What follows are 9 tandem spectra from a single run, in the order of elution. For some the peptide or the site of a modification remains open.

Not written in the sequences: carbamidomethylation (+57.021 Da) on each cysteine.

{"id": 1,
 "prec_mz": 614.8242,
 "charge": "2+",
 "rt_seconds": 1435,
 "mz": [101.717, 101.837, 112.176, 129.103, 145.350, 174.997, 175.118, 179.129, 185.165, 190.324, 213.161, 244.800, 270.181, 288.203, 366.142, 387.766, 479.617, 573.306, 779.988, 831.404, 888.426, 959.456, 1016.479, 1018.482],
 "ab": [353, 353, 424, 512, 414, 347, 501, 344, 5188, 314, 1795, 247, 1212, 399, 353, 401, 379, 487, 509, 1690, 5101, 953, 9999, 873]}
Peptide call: VIGAGGGGSNAVNR
Reliability: 0.90
Fragment assignments:
175.118  y1
573.306  y5
831.404  y9
888.426  y10
959.456  y11
1016.479  y12
213.161  b2
270.181  b3
185.165  a2

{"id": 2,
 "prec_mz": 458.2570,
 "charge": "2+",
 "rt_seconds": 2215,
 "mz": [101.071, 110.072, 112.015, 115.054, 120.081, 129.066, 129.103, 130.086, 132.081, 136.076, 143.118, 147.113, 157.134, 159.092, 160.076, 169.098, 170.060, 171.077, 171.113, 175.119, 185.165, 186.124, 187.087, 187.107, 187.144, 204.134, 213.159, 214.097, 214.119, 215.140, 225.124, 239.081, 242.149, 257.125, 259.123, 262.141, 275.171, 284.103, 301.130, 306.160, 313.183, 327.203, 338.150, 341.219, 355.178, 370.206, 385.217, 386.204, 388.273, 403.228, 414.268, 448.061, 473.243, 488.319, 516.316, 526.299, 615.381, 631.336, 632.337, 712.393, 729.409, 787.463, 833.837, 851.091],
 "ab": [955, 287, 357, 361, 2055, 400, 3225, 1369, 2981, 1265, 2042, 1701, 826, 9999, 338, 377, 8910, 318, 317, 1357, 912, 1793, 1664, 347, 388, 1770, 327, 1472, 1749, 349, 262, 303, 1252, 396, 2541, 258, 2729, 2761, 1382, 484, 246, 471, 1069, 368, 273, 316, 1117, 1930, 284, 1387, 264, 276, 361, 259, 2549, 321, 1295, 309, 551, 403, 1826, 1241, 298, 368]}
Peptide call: WNVLQAGK
Reliability: 0.99
Fragment assignments:
147.113  y1
204.134  y2
275.171  y3
403.228  y4
516.316  y5
615.381  y6
301.130  b2
129.103  y1-H2O
130.086  y1-NH3
186.124  y2-H2O
187.107  y2-NH3
385.217  y4-H2O
386.204  y4-NH3
712.393  y7-NH3
284.103  b2-NH3
257.125  internal-QAG
327.203  internal-NVL
341.219  internal-VLQ
370.206  internal-LQAG
101.071  Imm-Q
159.092  Imm-W

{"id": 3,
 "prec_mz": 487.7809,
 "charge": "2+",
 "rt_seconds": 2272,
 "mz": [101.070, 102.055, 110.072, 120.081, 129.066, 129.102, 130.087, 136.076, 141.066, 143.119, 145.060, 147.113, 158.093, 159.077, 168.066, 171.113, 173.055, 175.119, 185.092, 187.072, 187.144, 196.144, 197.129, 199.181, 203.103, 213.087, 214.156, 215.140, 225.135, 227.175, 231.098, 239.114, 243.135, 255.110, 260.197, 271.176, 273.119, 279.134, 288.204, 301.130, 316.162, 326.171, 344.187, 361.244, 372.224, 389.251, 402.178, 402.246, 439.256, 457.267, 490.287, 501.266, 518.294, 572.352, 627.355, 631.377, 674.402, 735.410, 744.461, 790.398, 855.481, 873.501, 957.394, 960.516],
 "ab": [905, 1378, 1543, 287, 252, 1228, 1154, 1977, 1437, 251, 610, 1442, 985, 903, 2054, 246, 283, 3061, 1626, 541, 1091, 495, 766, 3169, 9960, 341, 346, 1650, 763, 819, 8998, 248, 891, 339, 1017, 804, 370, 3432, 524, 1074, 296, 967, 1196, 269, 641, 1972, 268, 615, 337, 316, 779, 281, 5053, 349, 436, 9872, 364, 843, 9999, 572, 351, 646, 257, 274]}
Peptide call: TEILETIR
Reliability: 0.99
Fragment assignments:
175.119  y1
288.204  y2
389.251  y3
518.294  y4
631.377  y5
744.461  y6
873.501  y7
231.098  b2
344.187  b3
457.267  b4
158.093  y1-NH3
271.176  y2-NH3
372.224  y3-NH3
501.266  y4-NH3
213.087  b2-H2O
326.171  b3-H2O
439.256  b4-H2O
203.103  a2
187.144  internal-TI-CO
197.129  internal-TI-H2O
199.181  internal-IL-CO
215.140  internal-TI
227.175  internal-IL
243.135  internal-EI
102.055  Imm-E

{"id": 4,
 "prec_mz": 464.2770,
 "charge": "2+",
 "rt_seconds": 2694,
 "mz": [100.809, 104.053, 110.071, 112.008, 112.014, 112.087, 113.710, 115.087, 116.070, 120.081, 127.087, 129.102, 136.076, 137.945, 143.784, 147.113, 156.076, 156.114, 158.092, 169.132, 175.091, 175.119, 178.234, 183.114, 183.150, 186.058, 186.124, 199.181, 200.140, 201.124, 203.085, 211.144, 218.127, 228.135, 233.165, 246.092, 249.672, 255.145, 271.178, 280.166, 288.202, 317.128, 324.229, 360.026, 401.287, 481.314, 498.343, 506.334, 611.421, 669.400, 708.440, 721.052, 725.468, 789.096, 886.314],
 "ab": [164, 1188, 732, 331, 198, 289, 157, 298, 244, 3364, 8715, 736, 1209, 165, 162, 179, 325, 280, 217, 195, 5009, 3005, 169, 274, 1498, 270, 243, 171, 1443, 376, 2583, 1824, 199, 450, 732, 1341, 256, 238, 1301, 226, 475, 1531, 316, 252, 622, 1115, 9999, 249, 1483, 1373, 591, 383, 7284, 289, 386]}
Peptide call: AMNLPIIR
Reliability: 0.99
Fragment assignments:
175.119  y1
288.202  y2
401.287  y3
498.343  y4
249.672  y4²⁺
611.421  y5
725.468  y6
203.085  b2
317.128  b3
158.092  y1-NH3
271.178  y2-NH3
481.314  y4-NH3
708.440  y6-NH3
175.091  a2
183.150  internal-LP-CO
200.140  internal-NL-CO
211.144  internal-LP
228.135  internal-NL
246.092  internal-MN
324.229  internal-LPI
104.053  Imm-M
112.087  Imm-R-NH3

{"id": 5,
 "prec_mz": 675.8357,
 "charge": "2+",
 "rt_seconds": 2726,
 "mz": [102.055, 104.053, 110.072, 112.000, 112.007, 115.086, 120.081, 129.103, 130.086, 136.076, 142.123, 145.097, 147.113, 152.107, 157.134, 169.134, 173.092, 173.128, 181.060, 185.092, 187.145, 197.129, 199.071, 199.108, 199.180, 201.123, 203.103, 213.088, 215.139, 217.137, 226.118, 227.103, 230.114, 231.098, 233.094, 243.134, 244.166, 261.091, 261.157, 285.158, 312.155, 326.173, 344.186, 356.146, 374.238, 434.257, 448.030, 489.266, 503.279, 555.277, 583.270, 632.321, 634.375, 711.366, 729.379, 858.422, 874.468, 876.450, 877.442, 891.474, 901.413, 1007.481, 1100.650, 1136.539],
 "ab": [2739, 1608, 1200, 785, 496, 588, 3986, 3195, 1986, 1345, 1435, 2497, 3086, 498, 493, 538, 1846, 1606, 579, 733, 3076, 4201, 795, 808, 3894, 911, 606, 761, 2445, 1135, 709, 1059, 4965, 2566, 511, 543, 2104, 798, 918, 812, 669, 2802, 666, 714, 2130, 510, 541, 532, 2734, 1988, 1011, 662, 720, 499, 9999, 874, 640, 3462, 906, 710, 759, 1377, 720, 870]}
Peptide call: LTEMFPEEGGLK
Reliability: 0.99
Fragment assignments:
147.113  y1
374.238  y4
503.279  y5
632.321  y6
729.379  y7
876.450  y8
1007.481  y9
1136.539  y10
215.139  b2
344.186  b3
129.103  y1-H2O
130.086  y1-NH3
711.366  y7-H2O
858.422  y8-H2O
197.129  b2-H2O
326.173  b3-H2O
187.145  a2
199.108  internal-PE-CO
203.103  internal-TE-CO
213.088  internal-TE-H2O
227.103  internal-PE
231.098  internal-TE
233.094  internal-EM-CO
261.091  internal-EM
356.146  internal-PEE
583.270  internal-PEEGGL
102.055  Imm-E
104.053  Imm-M
120.081  Imm-F

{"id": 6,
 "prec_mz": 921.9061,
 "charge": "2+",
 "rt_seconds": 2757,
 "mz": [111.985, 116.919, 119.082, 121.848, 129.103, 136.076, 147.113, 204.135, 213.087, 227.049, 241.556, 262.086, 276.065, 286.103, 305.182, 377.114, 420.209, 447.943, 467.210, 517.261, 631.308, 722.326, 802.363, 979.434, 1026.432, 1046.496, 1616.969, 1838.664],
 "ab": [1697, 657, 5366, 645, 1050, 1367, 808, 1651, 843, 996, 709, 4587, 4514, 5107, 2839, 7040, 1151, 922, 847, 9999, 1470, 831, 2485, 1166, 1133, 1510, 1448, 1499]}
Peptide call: TCDIGSYMLGNNPDTGK
Reliability: 0.99
Fragment assignments:
147.113  y1
204.135  y2
305.182  y3
420.209  y4
517.261  y5
631.308  y6
802.363  y8
1046.496  y10
262.086  b2
377.114  b3
129.103  y1-H2O
213.087  internal-PD
276.065  internal-CD
136.076  Imm-Y

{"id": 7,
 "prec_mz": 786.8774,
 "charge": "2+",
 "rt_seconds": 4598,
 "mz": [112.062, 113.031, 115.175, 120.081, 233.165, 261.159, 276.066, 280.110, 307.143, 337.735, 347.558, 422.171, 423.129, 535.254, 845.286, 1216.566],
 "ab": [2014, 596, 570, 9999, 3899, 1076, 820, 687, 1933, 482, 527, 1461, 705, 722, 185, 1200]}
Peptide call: FLDCFLELIDCK
Reliability: 0.90
Fragment assignments:
307.143  y2
422.171  y3
535.254  y4
261.159  b2
233.165  a2
276.066  internal-DC
120.081  Imm-F

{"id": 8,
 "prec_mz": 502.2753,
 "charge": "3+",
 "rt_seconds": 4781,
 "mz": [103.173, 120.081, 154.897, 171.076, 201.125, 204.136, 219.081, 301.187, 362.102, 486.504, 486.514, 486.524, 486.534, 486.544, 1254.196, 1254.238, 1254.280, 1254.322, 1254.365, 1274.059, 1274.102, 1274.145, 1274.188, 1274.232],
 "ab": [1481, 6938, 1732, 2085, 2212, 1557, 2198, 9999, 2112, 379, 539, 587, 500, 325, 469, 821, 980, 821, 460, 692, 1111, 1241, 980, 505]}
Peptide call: DMDIVFLSALVPGK
Reliability: 0.60
Fragment assignments:
204.136  y2
301.187  y3
362.102  b3
219.081  a2
201.125  internal-LS
120.081  Imm-F

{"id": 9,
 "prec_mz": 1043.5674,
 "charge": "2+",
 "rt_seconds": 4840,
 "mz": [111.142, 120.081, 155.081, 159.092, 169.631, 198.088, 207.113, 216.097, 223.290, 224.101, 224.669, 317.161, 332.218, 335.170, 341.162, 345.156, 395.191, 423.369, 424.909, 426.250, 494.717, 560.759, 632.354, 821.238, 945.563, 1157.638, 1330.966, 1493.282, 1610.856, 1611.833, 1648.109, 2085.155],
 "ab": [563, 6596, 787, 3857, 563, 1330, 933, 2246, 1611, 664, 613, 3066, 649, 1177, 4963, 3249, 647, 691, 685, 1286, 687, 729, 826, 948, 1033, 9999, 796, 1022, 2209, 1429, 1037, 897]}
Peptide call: GASFIPGWIPDLSLGDSILK
Reliability: 0.90
Fragment assignments:
632.354  y6
945.563  y9
1157.638  y11
1610.856  y15
216.097  b3
198.088  b3-H2O
345.156  b4-H2O
155.081  internal-PG
341.162  internal-PGW
120.081  Imm-F
159.092  Imm-W

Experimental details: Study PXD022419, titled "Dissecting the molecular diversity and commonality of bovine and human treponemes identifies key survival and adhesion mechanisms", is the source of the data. Sample conditions: organism: Treponema pedis; material: cell pellet. Peptides were generated by digestion with trypsin. The instrument in this experiment was Q Exactive.